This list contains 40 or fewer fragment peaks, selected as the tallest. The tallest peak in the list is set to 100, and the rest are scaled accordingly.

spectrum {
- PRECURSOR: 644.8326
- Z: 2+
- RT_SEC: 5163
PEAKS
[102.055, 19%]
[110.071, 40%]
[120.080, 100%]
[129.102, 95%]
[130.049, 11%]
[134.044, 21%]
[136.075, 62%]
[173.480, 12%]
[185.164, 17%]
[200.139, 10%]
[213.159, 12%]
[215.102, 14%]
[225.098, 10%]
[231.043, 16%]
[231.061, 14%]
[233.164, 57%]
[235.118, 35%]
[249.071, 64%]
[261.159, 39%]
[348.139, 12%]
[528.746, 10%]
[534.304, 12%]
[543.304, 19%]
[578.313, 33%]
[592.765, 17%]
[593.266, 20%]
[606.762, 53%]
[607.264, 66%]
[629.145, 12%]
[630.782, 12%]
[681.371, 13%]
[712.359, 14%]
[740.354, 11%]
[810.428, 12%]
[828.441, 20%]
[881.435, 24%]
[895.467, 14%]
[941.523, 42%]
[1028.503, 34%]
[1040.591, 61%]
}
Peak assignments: 134.044 -> y1; 249.071 -> y2; 348.139 -> y3; 881.435 -> y8; 1028.503 -> y9; 261.159 -> b2; 828.441 -> b7; 941.523 -> b8; 1040.591 -> b9; 578.313 -> b10²⁺; 231.061 -> y2-H2O; 810.428 -> b7-H2O; 233.164 -> a2; 185.164 -> internal VL-CO; 213.159 -> internal VL; 215.102 -> internal VD; 225.098 -> internal HS; 235.118 -> internal PH; 534.304 -> internal PHSVL; 110.071 -> imm(H); 120.080 -> imm(F)
Peptide: FLFPHSVLVDD
Match confidence: secure
PTMs: none
Elemental formula: C62H89N13O17
Theoretical neutral mass: 1287.6499 Da
Explained intensity: 58%
Backbone bonds with an ion: 6 of 10
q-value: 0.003
From protein: Transmembrane protein 106C (TMEM106C, Q9BVX2)
Neutral mass: 1287.651 Da

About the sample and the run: Taxon: Homo sapiens. Conditions of this sample: run type: fraction series; strain: SK-N-MC expressing HLA-A*02:01; material: cells; health: Ewing sarcoma; treatment: interferon gamma; dose: 100 IU/mL; time: 24 h; extract: HLA class I peptides (bb7.2 immunoprecipitation); fraction: 10. Prep note: protease digestion skipped. Spectra were acquired by HCD fragmentation; the instrument was Orbitrap Fusion.